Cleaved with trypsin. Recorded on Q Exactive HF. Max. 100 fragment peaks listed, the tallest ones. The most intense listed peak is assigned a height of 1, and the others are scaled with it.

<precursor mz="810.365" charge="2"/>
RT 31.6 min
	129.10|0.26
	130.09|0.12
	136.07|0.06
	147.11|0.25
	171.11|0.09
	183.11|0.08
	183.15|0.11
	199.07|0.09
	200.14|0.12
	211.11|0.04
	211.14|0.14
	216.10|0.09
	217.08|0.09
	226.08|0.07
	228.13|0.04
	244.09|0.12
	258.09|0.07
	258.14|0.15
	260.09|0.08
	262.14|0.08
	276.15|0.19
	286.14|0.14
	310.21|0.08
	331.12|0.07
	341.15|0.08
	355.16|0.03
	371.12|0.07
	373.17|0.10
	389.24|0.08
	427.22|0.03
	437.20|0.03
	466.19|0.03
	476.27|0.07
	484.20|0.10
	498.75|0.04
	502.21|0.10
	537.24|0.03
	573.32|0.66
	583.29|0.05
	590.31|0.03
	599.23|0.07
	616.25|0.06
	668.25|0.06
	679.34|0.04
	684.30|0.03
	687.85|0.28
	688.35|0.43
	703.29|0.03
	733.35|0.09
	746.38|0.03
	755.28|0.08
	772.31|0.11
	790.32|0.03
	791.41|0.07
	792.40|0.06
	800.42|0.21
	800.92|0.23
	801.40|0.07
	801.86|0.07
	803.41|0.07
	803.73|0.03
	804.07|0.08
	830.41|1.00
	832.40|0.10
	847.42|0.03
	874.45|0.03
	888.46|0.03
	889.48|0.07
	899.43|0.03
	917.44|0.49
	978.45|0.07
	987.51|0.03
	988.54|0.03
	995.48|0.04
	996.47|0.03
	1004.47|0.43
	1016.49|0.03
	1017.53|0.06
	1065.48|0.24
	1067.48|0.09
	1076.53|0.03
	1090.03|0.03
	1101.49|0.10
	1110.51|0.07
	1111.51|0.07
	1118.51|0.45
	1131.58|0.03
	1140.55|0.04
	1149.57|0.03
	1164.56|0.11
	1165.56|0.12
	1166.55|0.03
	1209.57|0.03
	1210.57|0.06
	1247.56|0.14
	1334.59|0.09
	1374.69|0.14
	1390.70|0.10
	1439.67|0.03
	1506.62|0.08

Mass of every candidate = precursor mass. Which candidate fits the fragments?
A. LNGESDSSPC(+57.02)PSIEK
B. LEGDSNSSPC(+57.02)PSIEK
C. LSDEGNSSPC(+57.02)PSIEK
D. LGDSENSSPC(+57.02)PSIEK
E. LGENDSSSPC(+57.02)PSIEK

Final answer: D, LGDSENSSPC(+57.02)PSIEK.

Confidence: near certain, 99%
Peak assignments:
- y1-H2O, 129.10
- y1-NH3, 130.09
- y1, 147.11
- b2, 171.11
- internal SE-H2O, 199.07
- internal EN-CO, 216.10
- internal SE, 217.08
- internal EN-H2O, 226.08
- internal EN, 244.09
- internal PC(+57.02), 258.09
- a3, 258.14
- internal GDS, 260.09
- y2, 276.15
- b3, 286.14
- internal SEN, 331.12
- b4-H2O, 355.16
- b4, 373.17
- y3, 389.24
- internal PSIE, 427.22
- y4, 476.27
- b5-H2O, 484.20
- b5, 502.21
- y5, 573.32
- b6-NH3, 599.23
- b6, 616.25
- internal PC(+57.02)PSIE, 684.30
- b7, 703.29
- y6, 733.35
- b8-H2O, 772.31
- b8, 790.32
- y7, 830.41
- y8-H2O, 899.43
- y8, 917.44
- y9, 1004.47
- y10-NH3, 1101.49
- y10, 1118.51
- y11, 1247.56
- y12, 1334.59
- y14, 1506.62